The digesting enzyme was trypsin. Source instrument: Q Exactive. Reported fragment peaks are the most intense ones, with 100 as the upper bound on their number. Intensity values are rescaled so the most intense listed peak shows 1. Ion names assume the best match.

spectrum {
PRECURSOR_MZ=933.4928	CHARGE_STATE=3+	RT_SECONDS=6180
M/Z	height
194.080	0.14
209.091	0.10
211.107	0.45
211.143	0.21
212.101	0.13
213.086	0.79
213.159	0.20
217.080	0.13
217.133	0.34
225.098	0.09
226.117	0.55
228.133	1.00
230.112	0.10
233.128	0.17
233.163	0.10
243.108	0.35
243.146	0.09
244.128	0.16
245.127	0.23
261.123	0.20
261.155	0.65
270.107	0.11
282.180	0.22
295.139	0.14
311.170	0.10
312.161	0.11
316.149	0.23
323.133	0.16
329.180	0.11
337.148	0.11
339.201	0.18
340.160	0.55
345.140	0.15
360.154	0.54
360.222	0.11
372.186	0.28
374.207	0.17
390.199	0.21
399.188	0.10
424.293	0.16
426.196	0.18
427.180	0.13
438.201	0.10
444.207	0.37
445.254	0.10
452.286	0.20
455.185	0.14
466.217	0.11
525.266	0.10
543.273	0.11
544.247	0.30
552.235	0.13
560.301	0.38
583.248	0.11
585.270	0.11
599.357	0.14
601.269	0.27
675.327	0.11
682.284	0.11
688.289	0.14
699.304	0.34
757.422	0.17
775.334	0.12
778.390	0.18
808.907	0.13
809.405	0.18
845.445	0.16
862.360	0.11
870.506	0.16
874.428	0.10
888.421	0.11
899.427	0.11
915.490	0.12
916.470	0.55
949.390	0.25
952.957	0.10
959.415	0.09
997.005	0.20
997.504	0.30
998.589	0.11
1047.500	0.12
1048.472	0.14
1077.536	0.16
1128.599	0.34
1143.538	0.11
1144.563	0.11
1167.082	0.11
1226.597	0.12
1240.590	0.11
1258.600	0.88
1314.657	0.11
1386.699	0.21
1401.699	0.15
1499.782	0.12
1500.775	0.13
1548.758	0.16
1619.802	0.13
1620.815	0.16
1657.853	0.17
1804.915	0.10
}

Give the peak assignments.
243.108	y2 +SH
544.247	y5 +PGF
601.269	y6 +G
775.334	y8 +SS
862.360	y9 +S
949.390	y10 +S
1048.472	y11 +V
1258.600	y13 +PL
1386.699	y14 +K
1499.782	y15 +L
1657.853	y17 +SA
1804.915	y18 +F
1128.599	y23(2+)
228.133	b2 +VQ
329.180	b3 +T
444.207	b4 +D
543.273	b5 +V
225.098	y2-18
1143.538	y12-18
1240.590	y13-18
211.107	b2-17
311.170	b3-18
426.196	b4-18
427.180	b4-17
525.266	b5-18
212.101	internal GPG
282.180	internal PLA
316.149	internal TDV
339.201	internal PLAG
345.140	internal QTD
452.286	internal PLAGL
599.357	internal PLAGLF
1500.775	y15 iso1

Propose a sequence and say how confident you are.
VQTDVPLAGLFSALKPLVSSSSGPGFSH (prob. 0.99)

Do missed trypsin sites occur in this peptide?
No.

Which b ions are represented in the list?
b2, b3, b4 and b5.

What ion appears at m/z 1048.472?
The ion y11 gives the peak at m/z 1048.472; it corresponds to the last 11 residues (VSSSSGPGFSH), charge 1+.

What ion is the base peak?
At m/z 228.133 the ion is b2, which denotes the first 2 residues (VQ), charge 1+.